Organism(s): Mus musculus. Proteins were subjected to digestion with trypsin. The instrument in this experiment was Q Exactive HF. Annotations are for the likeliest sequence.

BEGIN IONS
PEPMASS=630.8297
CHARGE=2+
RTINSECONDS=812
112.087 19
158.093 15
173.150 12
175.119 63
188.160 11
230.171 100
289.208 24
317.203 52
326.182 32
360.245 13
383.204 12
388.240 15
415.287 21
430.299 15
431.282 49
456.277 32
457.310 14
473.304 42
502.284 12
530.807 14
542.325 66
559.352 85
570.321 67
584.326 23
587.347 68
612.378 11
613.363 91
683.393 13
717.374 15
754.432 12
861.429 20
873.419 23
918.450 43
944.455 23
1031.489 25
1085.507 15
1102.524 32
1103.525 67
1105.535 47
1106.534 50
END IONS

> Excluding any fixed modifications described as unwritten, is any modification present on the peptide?
Yes, it carries a TMT 6/10/11-plex tag on the N-terminus.

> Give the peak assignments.
- 175.119: y1
- 873.419: y11
- 944.455: y12
- 317.203: b1
- 388.240: b2
- 502.284: b4
- 717.374: b7
- 861.429: b9
- 918.450: b10
- 158.093: y1-NH3
- 326.182: y3-NH3
- 383.204: y4-NH3
- 289.208: a1
- 360.245: a2
- 112.087: imm R-NH3
- 230.171: cleaved tag

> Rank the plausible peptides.
(tmt)-SAGGTGGSGGPAR (confidence 0.99)

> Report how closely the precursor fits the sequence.
The theoretical value, m/z 630.8283, yields a relative error of +2.2 ppm.